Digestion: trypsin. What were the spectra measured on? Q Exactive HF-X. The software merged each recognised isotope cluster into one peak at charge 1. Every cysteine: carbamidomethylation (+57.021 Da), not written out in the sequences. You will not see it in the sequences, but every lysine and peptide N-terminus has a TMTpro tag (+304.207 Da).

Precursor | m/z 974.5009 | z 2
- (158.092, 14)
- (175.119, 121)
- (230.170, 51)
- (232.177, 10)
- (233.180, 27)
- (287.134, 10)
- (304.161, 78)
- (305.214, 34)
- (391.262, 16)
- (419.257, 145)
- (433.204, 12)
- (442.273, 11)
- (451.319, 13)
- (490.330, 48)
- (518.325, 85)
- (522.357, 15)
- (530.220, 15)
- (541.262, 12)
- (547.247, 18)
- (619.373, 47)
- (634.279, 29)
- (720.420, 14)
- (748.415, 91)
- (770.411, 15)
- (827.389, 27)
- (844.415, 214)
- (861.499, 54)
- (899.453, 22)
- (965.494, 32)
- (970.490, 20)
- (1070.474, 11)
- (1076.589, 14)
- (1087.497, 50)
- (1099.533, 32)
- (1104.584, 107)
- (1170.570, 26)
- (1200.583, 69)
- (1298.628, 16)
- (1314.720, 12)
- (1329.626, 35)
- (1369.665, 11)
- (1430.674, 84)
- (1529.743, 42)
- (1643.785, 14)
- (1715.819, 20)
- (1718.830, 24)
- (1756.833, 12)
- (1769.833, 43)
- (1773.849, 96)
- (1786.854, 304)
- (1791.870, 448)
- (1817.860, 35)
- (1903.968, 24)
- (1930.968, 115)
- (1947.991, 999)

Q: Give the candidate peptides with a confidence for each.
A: NVTELNEPLSNEER (99%)

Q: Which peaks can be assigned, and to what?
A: y1-NH3 at 158.092 | y1 at 175.119 | y2-NH3 at 287.134 | y2 at 304.161 | whole tag at 305.214 | a1 at 391.262 | b1 at 419.257 | y3 at 433.204 | a2 at 490.330 | b2 at 518.325 | y4-NH3 at 530.220 | int(PLSNE) at 541.262 | y4 at 547.247 | b3 at 619.373 | y5 at 634.279 | a4 at 720.420 | b4 at 748.415 | y7-NH3 at 827.389 | y7 at 844.415 | b5 at 861.499 | p-H2O++ at 965.494 | y9-NH3 at 1070.474 | a7 at 1076.589 | y9 at 1087.497 | b7 at 1104.584 | y10 at 1200.583 | b9 at 1314.720 | y11 at 1329.626 | y12 at 1430.674 | y13 at 1529.743 | p at 1947.991

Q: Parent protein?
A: 14-3-3 protein gamma (YWHAG, A0A9F2NBI3), residues 29 to 42.